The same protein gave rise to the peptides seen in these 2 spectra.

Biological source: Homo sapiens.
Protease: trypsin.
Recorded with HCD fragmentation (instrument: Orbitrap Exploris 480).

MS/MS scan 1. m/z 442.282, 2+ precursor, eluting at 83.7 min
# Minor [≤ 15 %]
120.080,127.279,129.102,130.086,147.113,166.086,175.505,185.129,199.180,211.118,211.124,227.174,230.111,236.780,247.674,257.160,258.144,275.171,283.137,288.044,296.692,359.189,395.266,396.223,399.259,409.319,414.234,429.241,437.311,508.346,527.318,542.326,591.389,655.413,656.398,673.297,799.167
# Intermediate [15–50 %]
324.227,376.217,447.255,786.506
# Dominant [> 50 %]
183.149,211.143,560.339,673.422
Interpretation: PLILATQK (confidence 99%)
Annotated peaks:
147.113 y1
275.171 y2
376.217 y3
447.255 y4
560.339 y5
673.422 y6
786.506 y7
211.143 b2
324.227 b3
437.311 b4
508.346 b5
129.102 y1-H2O
130.086 y1-NH3
257.160 y2-H2O
258.144 y2-NH3
359.189 y3-NH3
429.241 y4-H2O
542.326 y5-H2O
655.413 y6-H2O
656.398 y6-NH3
591.389 b6-H2O
183.149 a2
409.319 a4
185.129 internal-LA
199.180 internal-LI-CO
227.174 internal-LI
230.111 internal-TQ
399.259 internal-ILAT
414.234 internal-LATQ

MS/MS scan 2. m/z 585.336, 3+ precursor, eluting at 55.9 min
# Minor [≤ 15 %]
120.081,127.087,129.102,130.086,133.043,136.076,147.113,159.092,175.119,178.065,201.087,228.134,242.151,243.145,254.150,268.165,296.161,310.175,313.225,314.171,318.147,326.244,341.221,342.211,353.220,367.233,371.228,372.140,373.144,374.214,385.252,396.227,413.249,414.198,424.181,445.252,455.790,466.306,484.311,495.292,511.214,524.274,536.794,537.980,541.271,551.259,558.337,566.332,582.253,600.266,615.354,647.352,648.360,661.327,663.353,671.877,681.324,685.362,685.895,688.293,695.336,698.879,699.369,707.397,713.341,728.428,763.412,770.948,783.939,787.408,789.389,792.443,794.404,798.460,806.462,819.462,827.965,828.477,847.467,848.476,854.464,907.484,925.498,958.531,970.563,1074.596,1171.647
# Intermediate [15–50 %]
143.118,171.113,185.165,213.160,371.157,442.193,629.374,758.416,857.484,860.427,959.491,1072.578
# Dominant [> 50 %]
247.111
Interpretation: VAGIAK[Carbamyl]VLVAQHDVYK (confidence 90%)
Annotated peaks:
147.113 y1
310.175 y2
524.274 y4
661.327 y5
789.389 y6
860.427 y7
959.491 y8
1072.578 y9
536.794 y9++
1171.647 y10
671.877 y11++
707.397 y12++
792.443 y14++
827.965 y15++
171.113 b2
228.134 b3
341.221 b4
129.102 y1-H2O
130.086 y1-NH3
698.879 y12-NH3++
783.939 y14-NH3++
819.462 y15-NH3++
566.332 b6-NH3
143.118 a2
313.225 a4
242.151 internal-AGI
342.211 internal-AK[Carbamyl]V
413.249 internal-GIAK[Carbamyl]
136.076 imm(Y)

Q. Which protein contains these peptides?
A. Electron transfer flavoprotein subunit alpha, mitochondrial (ETFA, P13804).

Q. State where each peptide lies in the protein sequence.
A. VAGIAKVLVAQHDVYK (70-85), PLILATQK (94-101).

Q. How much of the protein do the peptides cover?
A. 24 of 333 amino acid residues (7%).